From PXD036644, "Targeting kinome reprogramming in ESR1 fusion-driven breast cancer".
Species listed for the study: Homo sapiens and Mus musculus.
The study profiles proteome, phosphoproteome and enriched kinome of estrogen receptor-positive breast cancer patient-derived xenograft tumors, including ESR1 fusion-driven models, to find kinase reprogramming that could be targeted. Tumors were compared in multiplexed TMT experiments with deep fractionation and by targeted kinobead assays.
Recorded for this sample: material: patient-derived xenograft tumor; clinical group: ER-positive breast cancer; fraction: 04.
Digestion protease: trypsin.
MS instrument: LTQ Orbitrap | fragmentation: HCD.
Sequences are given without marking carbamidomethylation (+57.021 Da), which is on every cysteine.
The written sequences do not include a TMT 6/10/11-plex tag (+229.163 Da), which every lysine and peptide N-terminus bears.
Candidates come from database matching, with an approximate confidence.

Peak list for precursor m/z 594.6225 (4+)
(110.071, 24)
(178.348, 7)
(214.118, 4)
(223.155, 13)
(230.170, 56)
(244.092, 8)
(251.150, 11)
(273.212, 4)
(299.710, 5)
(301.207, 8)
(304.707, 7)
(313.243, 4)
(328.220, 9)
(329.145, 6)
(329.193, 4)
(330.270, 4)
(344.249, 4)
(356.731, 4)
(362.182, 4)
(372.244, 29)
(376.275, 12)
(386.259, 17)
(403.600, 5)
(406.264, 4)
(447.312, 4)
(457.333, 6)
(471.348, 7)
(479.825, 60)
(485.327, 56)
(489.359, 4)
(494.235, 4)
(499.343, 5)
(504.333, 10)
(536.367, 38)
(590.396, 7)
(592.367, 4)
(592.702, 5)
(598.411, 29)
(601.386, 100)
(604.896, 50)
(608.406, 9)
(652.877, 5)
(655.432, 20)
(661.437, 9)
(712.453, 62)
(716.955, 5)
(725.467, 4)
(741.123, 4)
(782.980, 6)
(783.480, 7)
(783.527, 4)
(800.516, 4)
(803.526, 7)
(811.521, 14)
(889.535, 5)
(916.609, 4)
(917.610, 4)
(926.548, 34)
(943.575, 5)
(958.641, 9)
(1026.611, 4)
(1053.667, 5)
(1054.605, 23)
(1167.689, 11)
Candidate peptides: {"AAILGGVDQIHIKPGAK": 0.99}
Precursor error: -2.5 ppm | Bonds covered: 16 of 16 | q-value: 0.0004 | Observed mass: 2374.461 Da | Residues the ladder does not order: none
Annotated peaks: Imm-H 110.07, int(GGV) 214.12, int(IH-CO) 223.16, intact tag 230.17, int(DQ) 244.09, int(IH) 251.15, a1 273.21, b1 301.21, int(GGVD) 329.15, a2 344.25, b2 372.24, y1 376.28, y7^3+ 403.60, y2 447.31, a3 457.33, int(IK) 471.35, y5^2+ 479.83, b3 485.33, int(DQIH) 494.24, y3 504.33, y6^2+ 536.37, b13^3+ 592.37, b13^3+ M+1 592.70, b4 598.41, y4 601.39, y7^2+ 604.90, int(HIK) 608.41, b11^2+ 652.88, b5 655.43, y8^2+ 661.44, b6 712.45, y9-NH3^2+ 716.96, y9^2+ 725.47, y10^2+ 782.98, y10^2+ M+1 783.48, a7 783.53, b7 811.52, y13^2+ 889.54, b8 926.55, y5 958.64, a9 1026.61, b9 1054.61, b10 1167.69